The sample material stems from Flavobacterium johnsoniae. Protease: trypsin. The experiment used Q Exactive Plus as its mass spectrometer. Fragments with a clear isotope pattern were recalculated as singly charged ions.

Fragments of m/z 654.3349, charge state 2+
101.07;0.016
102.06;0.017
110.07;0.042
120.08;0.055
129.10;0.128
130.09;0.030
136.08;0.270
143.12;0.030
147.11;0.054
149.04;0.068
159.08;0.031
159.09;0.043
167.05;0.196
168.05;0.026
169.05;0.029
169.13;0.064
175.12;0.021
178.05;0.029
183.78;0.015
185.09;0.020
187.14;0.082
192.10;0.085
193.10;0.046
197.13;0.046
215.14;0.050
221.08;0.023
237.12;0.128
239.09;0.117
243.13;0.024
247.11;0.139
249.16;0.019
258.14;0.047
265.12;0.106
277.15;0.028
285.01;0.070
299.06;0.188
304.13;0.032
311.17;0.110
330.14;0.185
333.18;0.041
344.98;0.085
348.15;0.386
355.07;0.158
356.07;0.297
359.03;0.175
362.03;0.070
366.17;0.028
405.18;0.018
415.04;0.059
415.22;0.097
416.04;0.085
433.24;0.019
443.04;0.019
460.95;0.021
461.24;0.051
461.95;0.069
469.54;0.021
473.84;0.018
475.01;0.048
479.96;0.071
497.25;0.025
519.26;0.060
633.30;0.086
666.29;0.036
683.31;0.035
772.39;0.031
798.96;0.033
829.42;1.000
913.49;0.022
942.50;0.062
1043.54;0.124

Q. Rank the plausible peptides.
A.
  YTTIPVNWE(cam)K (prob. 90%)

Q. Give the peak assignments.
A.
129.10 → y1-H2O
130.09 → y1-NH3
136.08 → Y immonium
147.11 → y1
159.09 → W immonium
169.13 → internal-PV-CO
187.14 → internal-TI-CO
197.13 → internal-PV
215.14 → internal-TI
237.12 → a2
247.11 → b2-H2O
265.12 → b2
311.17 → internal-PVN
333.18 → y2
348.15 → b3-H2O
366.17 → b3
415.22 → y6(2+)
461.24 → b4-H2O
497.25 → internal-PVNW
519.26 → y3
633.30 → y4
683.31 → internal-PVNWE(cam)
772.39 → b7-NH3
829.42 → y6
942.50 → y7
1043.54 → y8

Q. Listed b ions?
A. b2 and b3.